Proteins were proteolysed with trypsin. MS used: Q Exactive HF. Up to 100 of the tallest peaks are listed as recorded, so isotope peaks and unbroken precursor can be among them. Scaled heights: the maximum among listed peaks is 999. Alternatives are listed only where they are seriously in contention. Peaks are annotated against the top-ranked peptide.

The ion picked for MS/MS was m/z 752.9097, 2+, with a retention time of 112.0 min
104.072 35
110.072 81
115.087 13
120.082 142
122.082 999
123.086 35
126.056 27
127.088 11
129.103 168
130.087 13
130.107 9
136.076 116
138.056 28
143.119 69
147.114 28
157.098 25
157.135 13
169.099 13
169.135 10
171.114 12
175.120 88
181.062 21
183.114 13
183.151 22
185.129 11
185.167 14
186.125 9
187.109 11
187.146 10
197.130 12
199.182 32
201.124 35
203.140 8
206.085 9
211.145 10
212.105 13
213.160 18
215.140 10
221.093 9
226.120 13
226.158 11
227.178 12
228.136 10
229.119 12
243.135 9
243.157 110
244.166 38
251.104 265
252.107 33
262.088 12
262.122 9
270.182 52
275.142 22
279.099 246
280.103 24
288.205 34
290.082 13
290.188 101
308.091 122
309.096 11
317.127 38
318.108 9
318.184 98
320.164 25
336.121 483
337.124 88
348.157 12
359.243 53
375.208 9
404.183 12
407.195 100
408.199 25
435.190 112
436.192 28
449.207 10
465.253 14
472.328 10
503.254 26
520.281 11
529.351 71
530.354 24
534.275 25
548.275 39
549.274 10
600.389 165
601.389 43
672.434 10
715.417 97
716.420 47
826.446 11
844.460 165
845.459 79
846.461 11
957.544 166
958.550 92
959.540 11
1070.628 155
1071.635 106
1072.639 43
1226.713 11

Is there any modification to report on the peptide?
No modification to report.

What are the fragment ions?
mz,ion
129.103,GV-CO internal
130.107,GV-CO internal 13C
136.076,Y immonium
143.119,GL-CO internal
157.098,GV internal
157.135,LA-CO internal
171.114,GL internal
175.120,y(1)
185.129,LA internal
185.167,VL-CO internal
199.182,LL-CO internal
213.160,VL internal
215.140,LE-CO internal
221.093,YG internal
227.178,LL internal
243.135,LE internal
251.104,a(2)
252.107,a(2) 13C
270.182,GVL internal
279.099,b(2)
280.103,b(2) 13C
288.205,y(2)
318.108,b(3)-H2O
320.164,YGV internal
336.121,b(3)
337.124,b(3) 13C
359.243,y(3)
407.195,a(4)
408.199,a(4) 13C
435.190,b(4)
436.192,b(4) 13C
472.328,y(4)
520.281,a(5)
529.351,y(5)
530.354,y(5) 13C
548.275,b(5)
549.274,b(5) 13C
600.389,y(6)
601.389,y(6) 13C
715.417,y(7)
716.420,y(7) 13C
826.446,y(8)-H2O
844.460,y(8)
845.459,y(8) 13C
846.461,y(8) 13C2
957.544,y(9)
958.550,y(9) 13C
1070.628,y(10)
1071.635,y(10) 13C
1072.639,y(10) 13C2
1226.713,y(12)

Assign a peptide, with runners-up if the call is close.
DYGVLLEDAGLALR
Conf.: very high